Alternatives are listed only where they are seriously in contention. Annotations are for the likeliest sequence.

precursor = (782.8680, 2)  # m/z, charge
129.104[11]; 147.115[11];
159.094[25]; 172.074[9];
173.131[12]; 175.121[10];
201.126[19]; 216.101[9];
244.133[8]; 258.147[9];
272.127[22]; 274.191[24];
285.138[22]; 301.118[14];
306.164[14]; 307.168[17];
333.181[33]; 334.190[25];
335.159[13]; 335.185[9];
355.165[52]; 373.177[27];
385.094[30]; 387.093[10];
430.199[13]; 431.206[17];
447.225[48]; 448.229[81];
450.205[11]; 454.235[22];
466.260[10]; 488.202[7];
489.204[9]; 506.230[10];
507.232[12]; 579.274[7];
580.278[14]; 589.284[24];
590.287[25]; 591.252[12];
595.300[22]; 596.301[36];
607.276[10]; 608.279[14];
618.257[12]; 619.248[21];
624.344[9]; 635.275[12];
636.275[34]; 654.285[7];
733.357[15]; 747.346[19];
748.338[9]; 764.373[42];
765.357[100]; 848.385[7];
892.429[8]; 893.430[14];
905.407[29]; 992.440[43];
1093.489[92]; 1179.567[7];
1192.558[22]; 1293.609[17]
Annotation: 175.121 [y1], 244.133 [a3], 258.147 [internal GVT], 272.127 [b3], 274.191 [y2], 355.165 [b4-18], 373.177 [b4], 454.235 [b5-18], 733.357 [y6], 848.385 [y7], 905.407 [y8], 992.440 [y9], 1093.489 [y10], 1192.558 [y11], 1293.609 [y12]
Hits: {"DGVTVTSGDTQDDVR": "99%"}
PTMs: none; Chemical formula: C61H101N19O29; Precursor mass error: +12.9 ppm; Matched intensity: 29%; Cleavages seen: 9 of 14; Observed mass: 1563.721 Da; Residues the ladder does not order: D1-V3, T10-D13

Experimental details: Five meat-spoiling bacteria (Brochothrix thermosphacta and four lactic acid bacteria of the genera Carnobacterium and Leuconostoc) were grown in a meat simulation medium under constant aeration with air, 100% N2, 30% CO2/70% O2 or 30% CO2/70% N2. The study asks how oxygen and carbon dioxide reshape each species' proteome, using label-free quantitative proteomics of exponential-phase cells from triplicate cultures. Sample conditions: material: bacterial cells; medium: meat simulation medium; time: exponential growth phase. The sample was digested using trypsin. MS/MS on Q Exactive HF-X, fragmentation by HCD.